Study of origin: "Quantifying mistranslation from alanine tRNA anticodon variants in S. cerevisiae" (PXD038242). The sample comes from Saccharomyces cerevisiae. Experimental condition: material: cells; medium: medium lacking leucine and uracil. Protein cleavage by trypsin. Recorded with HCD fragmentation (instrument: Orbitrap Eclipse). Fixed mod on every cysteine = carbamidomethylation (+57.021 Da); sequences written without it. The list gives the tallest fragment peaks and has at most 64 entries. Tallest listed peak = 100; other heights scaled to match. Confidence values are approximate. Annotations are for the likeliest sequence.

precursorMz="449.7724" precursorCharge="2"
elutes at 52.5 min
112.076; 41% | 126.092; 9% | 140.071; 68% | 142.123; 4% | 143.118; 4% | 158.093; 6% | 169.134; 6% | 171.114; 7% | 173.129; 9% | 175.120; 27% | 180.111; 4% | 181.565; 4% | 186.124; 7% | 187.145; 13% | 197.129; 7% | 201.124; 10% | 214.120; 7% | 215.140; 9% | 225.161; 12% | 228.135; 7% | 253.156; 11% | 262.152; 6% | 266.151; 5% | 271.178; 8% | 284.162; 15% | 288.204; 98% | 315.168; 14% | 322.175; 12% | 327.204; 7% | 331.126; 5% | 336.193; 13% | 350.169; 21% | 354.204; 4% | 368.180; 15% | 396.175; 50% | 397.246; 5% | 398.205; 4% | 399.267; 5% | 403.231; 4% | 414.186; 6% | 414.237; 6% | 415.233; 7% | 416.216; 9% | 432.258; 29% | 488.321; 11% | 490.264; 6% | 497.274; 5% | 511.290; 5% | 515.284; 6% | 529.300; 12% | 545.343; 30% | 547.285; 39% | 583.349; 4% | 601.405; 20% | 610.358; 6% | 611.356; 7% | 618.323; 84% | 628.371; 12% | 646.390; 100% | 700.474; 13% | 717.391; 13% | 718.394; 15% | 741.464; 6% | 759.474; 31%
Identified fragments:
112.076 a_1
126.092 imm(K(ac)-NH3)
140.071 b_1
143.118 imm(K(ac))
158.093 y_1-NH3
175.120 y_1
225.161 a_2
253.156 b_2
262.152 y_2
336.193 b_3-H2O
354.204 b_3
415.233 y_3-NH3
432.258 y_3
545.343 y_4
646.390 y_5
741.464 y_6-H2O
759.474 y_6
First choice: (ac)-PITIK(ac)SR (very high, 99%)
Chemical formula: C40H71N11O12
Share of listed intensity explained: 39%
Cleavages seen: 6 of 6
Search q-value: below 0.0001
Protein: Very-long-chain enoyl-CoA reductase (TSC13, Q99190)
Protein positions: 2-8
Species: Saccharomyces cerevisiae
Observed mass: 897.530 Da
Residues the ladder does not order: none